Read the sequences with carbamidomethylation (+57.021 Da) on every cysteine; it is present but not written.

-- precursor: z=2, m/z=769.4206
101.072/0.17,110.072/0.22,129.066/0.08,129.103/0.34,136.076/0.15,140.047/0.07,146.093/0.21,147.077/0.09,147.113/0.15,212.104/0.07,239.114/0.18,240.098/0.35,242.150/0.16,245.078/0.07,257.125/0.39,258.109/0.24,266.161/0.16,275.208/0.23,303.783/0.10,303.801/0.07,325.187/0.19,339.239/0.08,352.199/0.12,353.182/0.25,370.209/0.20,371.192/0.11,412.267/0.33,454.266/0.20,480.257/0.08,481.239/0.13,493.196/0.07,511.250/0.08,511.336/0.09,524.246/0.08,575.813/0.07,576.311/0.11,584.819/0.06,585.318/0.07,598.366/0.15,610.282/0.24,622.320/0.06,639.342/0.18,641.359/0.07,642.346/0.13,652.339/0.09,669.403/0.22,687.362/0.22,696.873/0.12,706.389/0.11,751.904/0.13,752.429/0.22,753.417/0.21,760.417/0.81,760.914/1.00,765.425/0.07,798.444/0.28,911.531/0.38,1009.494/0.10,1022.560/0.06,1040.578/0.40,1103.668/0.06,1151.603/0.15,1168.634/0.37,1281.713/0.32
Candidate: QQIQELEASVHKK [0.99]
Modifications: none; Explained intensity: 76%; Bonds covered: 11 of 12; From protein: Myosin-10-like (LOC116307794, A0A6P8J216); Residues: 1064-1076; Precursor neutral mass: 1536.827 Da; Residues whose order the peaks leave open: none
What each peak is: y1 at 147.113; y2 at 275.208; y3 at 412.267; y4 at 511.336; y5 at 598.366; y6 at 669.403; y7 at 798.444; y8 at 911.531; y9 at 1040.578; y10 at 1168.634; y10(2+) at 584.819; y11 at 1281.713; y11(2+) at 641.359; b2 at 257.125; b3 at 370.209; y1-H2O at 129.103; y9-H2O at 1022.560; y10-NH3 at 1151.603; y10-H2O(2+) at 575.813; y10-NH3(2+) at 576.311; y12-NH3(2+) at 696.873; b2-H2O at 239.114; b2-NH3 at 240.098; b3-H2O at 352.199; b3-NH3 at 353.182; b4-H2O at 480.257; b4-NH3 at 481.239; b5-NH3 at 610.282; b9-H2O at 1009.494; b12-H2O(2+) at 687.362; a1 at 101.072; precursor-H2O(2+) at 760.417; precursor-NH3(2+) at 760.914; internal QI at 242.150; internal QE at 258.109; internal HK at 266.161; internal IQE at 371.192; immonium H at 110.072; y10(2+)+i at 585.318

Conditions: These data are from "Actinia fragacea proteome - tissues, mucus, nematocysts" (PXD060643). The sample was obtained from Actinia fragacea. Sample conditions: extract: SDT buffer protein extract, trypsin digest. The sample was digested using trypsin. Acquisition: HCD on Q Exactive HF.